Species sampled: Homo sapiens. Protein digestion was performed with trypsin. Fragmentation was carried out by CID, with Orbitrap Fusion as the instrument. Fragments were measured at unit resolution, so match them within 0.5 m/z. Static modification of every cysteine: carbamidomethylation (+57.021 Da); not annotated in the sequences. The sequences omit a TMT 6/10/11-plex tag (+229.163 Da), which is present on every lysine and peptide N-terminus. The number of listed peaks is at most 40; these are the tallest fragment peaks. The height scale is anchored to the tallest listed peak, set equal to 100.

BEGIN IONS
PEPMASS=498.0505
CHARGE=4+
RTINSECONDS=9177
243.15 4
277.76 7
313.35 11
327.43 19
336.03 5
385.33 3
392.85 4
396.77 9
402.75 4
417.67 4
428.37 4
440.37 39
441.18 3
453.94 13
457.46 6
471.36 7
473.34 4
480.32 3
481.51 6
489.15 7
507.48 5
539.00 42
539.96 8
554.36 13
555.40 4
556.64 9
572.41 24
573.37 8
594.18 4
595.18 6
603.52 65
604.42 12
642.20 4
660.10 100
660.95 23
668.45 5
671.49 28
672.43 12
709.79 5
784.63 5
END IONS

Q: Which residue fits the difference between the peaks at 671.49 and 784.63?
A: The interval measures 113.14 and matches leucine or isoleucine (L/I), residue mass 113.08.

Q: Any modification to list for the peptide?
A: No.

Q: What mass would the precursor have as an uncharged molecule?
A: 1988.173 Da; that is (m/z − 1.00728) times 4.

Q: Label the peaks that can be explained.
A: 660.10 -> y11^2, 603.52 -> y10^2, 539.00 -> y9^2, 440.37 -> y11^3, 671.49 -> b4, 572.41 -> b3, 453.94 -> y7^2, 554.36 -> b3-H2O, 672.43 -> b4 iso1, 573.37 -> b3 iso1, 471.36 -> b2, 784.63 -> b5, 668.45 -> b10^2, 428.37 -> y3

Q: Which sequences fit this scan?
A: LQTVLEAVHDLLRPR, probability 0.99